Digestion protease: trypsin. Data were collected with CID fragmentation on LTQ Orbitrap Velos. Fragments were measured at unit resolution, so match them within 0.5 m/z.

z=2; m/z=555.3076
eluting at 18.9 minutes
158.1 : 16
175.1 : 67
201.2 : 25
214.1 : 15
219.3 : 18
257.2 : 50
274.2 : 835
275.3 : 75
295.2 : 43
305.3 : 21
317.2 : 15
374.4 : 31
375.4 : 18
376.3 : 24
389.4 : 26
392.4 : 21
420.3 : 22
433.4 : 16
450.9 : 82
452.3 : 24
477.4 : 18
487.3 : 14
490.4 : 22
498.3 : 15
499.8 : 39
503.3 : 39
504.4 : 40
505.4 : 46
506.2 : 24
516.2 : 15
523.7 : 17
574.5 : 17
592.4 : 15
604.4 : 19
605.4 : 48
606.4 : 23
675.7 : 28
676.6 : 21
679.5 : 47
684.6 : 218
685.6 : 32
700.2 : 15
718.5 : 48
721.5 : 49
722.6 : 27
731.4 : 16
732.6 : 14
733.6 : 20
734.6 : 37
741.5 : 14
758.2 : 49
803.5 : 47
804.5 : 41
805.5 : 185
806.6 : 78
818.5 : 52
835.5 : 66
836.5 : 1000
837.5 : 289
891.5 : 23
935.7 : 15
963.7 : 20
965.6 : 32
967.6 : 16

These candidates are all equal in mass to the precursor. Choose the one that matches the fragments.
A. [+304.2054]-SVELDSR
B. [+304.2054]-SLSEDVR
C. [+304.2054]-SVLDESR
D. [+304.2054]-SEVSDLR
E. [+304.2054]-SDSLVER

Pick B, [+304.2054]-SLSEDVR. In terms of matched b and y ions, the counts are 6 for A, 11 for B, 6 for C, 6 for D and 6 for E.

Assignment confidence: very high
Labelled peaks:
* 836.5 = b5
* 274.2 = y2
* 837.5 = b5 iso1
* 175.1 = y1
* 818.5 = b5-H2O
* 257.2 = y2-NH3
* 721.5 = b4
* 605.4 = y5
* 718.5 = y6
* 505.4 = b2
* 722.6 = b4 iso1
* 389.4 = y3
* 606.4 = y5 iso1
* 392.4 = b1